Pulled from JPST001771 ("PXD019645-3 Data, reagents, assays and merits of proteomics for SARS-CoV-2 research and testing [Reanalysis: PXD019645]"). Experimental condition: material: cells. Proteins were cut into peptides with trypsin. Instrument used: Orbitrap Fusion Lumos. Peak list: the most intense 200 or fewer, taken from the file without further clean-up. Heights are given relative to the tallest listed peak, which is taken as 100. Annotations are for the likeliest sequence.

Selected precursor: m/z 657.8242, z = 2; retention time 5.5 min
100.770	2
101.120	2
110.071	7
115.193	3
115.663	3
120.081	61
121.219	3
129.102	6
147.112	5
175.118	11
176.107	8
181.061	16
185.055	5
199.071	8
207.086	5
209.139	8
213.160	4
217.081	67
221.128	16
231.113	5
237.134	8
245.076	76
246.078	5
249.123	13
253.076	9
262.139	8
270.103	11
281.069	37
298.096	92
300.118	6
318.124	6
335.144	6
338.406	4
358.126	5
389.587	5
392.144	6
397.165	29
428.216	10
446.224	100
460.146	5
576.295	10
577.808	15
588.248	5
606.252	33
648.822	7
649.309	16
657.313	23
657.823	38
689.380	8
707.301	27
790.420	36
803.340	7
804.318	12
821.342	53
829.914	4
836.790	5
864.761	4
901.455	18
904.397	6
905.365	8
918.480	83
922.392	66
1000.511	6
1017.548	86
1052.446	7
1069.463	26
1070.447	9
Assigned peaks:
mz,ion
175.118,y1+
335.144,y2+
576.295,y4+
689.380,y5+
790.420,y6+
918.480,y7+
1017.548,y8+
577.808,y9++
298.096,b2+
397.165,b3+
318.124,y2-NH3+
901.455,y7-NH3+
270.103,a2+
648.822,precursor-H2O++
649.309,precursor-NH3++
657.823,precursor++
110.071,imm H
Candidate: C[+57.0215]HVQTIQLC[+57.0215]R
ID confidence: almost certain, 99%
PTMs: carbamidomethylation on C1 and carbamidomethylation on C9
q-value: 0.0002
Residues the ladder does not order: Q7-L8